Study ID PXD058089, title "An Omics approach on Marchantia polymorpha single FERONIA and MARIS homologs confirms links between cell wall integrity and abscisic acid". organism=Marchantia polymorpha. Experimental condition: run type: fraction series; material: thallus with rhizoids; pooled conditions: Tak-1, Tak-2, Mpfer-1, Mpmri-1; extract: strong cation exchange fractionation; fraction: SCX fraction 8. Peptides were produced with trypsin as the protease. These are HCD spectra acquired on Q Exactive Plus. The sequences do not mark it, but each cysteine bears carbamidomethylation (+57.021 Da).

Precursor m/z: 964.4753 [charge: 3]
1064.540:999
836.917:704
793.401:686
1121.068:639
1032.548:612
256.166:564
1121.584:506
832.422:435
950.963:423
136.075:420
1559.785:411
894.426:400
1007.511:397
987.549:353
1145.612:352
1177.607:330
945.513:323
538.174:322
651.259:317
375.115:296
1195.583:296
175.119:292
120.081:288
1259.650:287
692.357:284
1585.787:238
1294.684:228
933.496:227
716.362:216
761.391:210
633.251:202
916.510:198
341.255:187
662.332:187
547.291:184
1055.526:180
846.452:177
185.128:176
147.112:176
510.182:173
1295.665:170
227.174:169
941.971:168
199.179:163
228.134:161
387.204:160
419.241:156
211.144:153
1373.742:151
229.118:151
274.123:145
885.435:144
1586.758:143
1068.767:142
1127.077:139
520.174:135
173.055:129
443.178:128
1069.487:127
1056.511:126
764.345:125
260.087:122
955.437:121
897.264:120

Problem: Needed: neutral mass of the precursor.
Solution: It comes to 2890.404 Da, via (m/z − 1.00728) × 3.

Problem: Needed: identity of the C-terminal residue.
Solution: Arginine, symbol R.

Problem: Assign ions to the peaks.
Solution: 175.119 is y1 +R; 846.452 is y8; 933.496 is y9 +S; 1195.583 is y11 +DF; 716.362 is y13 2+ +HV; 1585.787 is y15 +PG; 793.401 is y15 2+; 836.917 is y16 2+ +S; 894.426 is y17 2+ +D; 950.963 is y18 2+ +I; 1007.511 is y19 2+ +L; 1064.540 is y20 2+ +N; 1121.068 is y21 2+ +I; 1177.607 is y22 2+ +L; 173.055 is b2 +DG; 260.087 is b3 +S; 375.115 is b4 +D; 538.174 is b5 +Y; 651.259 is b6 +L; 764.345 is b7 +I; 885.435 is y17-H2O 2+; 941.971 is y18-H2O 2+; 1055.526 is y20-H2O 2+; 520.174 is b5-H2O; 633.251 is b6-H2O; 510.182 is a5; 185.128 is int AL; 199.179 is int LI-CO; 227.174 is int LI; 228.134 is int IN; 229.118 is int ID; 256.166 is int AAL; 120.081 is Imm-F; 136.075 is Imm-Y

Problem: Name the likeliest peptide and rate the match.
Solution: DGSDYLINLIDSPGHVDFSSEVTAALR
Assignment confidence: secure

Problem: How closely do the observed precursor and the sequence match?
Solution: That is an error of +1.9 ppm, since the calculated m/z is 964.4734.

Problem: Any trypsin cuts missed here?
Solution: No site was missed.

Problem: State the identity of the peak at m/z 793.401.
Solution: m/z 793.401 is due to y15 2+, that is, the last 15 residues (PGHVDFSSEVTAALR), charge 2+.

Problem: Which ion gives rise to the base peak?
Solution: m/z 1064.540 is due to y20 2+, that is, the last 20 residues (NLIDSPGHVDFSSEVTAALR), charge 2+.